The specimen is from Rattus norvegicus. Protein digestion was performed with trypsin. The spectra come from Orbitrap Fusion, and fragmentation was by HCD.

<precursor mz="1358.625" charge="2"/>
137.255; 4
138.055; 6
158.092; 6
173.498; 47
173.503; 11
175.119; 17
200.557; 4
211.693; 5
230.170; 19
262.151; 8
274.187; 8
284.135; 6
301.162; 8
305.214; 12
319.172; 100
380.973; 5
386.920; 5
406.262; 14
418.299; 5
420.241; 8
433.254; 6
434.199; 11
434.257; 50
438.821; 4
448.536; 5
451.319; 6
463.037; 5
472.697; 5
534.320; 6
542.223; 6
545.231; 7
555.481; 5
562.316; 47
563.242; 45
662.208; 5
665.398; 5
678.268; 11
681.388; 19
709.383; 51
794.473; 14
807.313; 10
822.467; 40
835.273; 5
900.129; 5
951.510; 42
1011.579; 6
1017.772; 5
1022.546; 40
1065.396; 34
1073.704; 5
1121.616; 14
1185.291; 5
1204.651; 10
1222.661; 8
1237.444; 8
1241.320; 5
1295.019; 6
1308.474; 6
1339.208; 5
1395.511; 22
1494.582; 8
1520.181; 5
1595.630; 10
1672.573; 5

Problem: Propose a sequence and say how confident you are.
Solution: [+304.2071]-EQFLEAVTVSAGDEEEDEDGSR
Probability: 99%

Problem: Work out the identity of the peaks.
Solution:
158.092 y1-NH3
175.119 y1
262.151 y2
301.162 y3-H2O
305.214 tag ion
319.172 y3
406.262 a1
434.199 y4
434.257 b1
534.320 a2
545.231 y5-H2O
562.316 b2
563.242 y5
678.268 y6
681.388 a3
709.383 b3
794.473 a4
807.313 y7
822.467 b4
951.510 b5
1022.546 b6
1065.396 y9
1121.616 b7
1204.651 b8-H2O
1222.661 b8
1237.444 y11
1308.474 y12
1395.511 y13
1494.582 y14
1595.630 y15

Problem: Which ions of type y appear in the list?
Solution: y1, y2, y3, y4, y5, y6, y7, y9, y11, y12, y13, y14 and y15.

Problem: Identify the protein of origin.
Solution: Sodium/calcium exchanger 2 (Slc8a2, P48768), residues 693 to 714.

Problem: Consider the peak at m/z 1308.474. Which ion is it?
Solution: m/z 1308.474 is assigned as y12, that is, the last 12 residues (AGDEEEDEDGSR), charge 1+.

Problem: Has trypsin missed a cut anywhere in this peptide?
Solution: No, none.